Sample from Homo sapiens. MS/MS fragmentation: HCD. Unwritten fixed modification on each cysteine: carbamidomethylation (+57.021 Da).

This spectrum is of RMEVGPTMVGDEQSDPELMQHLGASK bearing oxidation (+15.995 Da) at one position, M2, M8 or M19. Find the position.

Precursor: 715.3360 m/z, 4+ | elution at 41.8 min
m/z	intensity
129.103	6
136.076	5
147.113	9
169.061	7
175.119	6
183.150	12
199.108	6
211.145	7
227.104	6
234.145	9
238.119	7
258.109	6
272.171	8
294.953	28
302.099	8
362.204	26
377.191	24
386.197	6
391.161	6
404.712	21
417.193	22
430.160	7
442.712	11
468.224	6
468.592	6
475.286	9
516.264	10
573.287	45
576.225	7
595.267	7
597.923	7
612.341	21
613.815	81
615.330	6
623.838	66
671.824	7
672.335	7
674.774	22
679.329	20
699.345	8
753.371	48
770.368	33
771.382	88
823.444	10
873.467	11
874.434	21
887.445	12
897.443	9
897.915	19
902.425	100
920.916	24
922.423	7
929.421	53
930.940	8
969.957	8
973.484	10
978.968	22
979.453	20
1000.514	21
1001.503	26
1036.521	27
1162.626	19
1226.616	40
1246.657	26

It is on M19, making the peptide RMEVGPTMVGDEQSDPELM[+15.9949]QHLGASK. y11^2+ at 613.815, b8 at 902.425 and y17^2+ at 929.421 will fit M19 but will not fit M8. The ions y11^2+ at 613.815, b7 at 771.382 and b8 at 902.425 fit M19 and not M2.

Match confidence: confident
Interpreted peaks:
y1: 147.113
y2: 234.145
y4: 362.204
y5: 475.286
y6: 612.341
y8: 887.445
y9: 1000.514
y10^3+: 377.191
y11: 1226.616
y11^2+: 613.815
y17^2+: 929.421
y18^2+: 978.968
b3: 417.193
b4: 516.264
b5: 573.287
b7: 771.382
b7^2+: 386.197
b8: 902.425
b9: 1001.503
y1-H2O: 129.103
y8-CH4SO: 823.444
y11-CH4SO: 1162.626
y14-NH3^2+: 770.368
y17-NH3^2+: 920.916
y18-H2O^2+: 969.957
b7-H2O: 753.371
b8-H2O^2+: 442.712
a8: 874.434
internal-PT: 199.108
internal-PE: 227.104
internal-EQ: 258.109
internal-GDE: 302.099
internal-GDEQ: 430.160